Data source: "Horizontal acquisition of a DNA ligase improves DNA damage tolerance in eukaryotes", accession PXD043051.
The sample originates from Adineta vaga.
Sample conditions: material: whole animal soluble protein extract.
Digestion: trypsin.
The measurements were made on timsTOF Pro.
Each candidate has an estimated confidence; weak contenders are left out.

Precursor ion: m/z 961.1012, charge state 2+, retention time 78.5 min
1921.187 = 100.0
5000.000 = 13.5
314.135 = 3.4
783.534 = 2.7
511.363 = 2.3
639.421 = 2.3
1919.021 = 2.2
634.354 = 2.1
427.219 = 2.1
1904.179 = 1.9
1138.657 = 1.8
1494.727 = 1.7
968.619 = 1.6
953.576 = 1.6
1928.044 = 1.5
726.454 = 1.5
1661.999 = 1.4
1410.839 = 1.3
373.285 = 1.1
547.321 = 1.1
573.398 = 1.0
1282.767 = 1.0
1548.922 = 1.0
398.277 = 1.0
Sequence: KVAVLGASGGIGQPLSLLLK, probability 90%
Formula: C88H157N23O24 | Share of listed intensity explained: 80% | Bonds covered: 9 of 19 | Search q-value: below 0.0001 | Measured neutral mass: 1920.188 Da
What each peak is: 373.285 (y3) | 398.277 (b4) | 511.363 (b5) | 573.398 (y5) | 639.421 (b7) | 726.454 (b8) | 783.534 (y7) | 953.576 (b11) | 968.619 (y9) | 1138.657 (b13) | 1282.767 (y13) | 1410.839 (y15) | 1548.922 (b17) | 1661.999 (b18) | 1921.187 (precursor)